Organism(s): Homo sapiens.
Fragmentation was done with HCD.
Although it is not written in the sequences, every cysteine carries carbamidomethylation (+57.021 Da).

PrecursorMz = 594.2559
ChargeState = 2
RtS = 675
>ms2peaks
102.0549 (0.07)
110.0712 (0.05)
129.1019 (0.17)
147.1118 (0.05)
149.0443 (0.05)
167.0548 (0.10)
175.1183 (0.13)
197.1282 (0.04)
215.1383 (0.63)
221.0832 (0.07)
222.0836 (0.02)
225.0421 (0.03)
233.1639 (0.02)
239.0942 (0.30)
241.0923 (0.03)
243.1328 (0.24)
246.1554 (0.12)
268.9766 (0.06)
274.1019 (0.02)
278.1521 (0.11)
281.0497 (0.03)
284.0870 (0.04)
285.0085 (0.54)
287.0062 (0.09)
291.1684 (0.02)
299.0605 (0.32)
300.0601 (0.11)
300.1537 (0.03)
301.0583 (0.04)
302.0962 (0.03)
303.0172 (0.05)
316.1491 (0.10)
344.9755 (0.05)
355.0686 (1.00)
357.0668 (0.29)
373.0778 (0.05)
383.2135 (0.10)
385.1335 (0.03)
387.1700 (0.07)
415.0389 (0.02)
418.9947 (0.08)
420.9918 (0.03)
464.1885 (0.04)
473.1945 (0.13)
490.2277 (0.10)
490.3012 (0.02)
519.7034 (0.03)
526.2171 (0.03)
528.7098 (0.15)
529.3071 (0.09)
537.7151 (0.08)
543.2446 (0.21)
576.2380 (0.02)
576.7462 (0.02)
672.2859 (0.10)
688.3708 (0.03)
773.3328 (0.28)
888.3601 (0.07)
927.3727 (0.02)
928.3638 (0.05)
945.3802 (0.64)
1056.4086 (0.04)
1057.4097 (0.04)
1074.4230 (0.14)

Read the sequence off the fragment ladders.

Converting the precursor at m/z 594.2559 (2+) to neutral mass gives 1186.497 Da.

y series (read from the C-terminus; start 19.018, water plus a proton):
y1 175.1183: +156.1005 = R
y2 246.1554: +71.0371 = A
y3 383.2135: +137.0581 = H
y4 543.2446: +160.0311 = C(+57.02)
y5 672.2859: +129.0413 = E
y6 773.3328: +101.0469 = T
y7 888.3601: +115.0273 = D
y8 945.3802: +57.0201 = G
y9 1074.4230: +129.0428 = E
From the final y ion to the whole peptide (MH+): 113.08 = L/I

b series | from N-terminus | start H+ (1.007):
b2 243.1328: +242.1255 = perhaps E + L/I, or K + N (order unknown)
b3 300.1537: +57.0209 = G

Peptide matched to the spectrum: LEGDTECHAR, computed mass 1186.504 Da. The mass differences alone cannot distinguish L from I.

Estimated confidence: very high
Matched peaks:
mz,ion
102.05,immonium E
110.07,immonium H
175.12,y_1
215.14,a_2
243.13,b_2
246.16,y_2
274.10,GDT internal
284.09,EGD-H2O internal
300.15,b_3
302.10,EGD internal
383.21,y_3
387.17,y_6²⁺
464.19,y_8-H2O²⁺
473.19,y_8²⁺
526.22,y_4-NH3
528.71,y_9-H2O²⁺
537.72,y_9²⁺
543.24,y_4
672.29,y_5
773.33,y_6
888.36,y_7
927.37,y_8-H2O
945.38,y_8
1056.41,y_9-H2O
1057.41,y_9-H2O+i
1074.42,y_9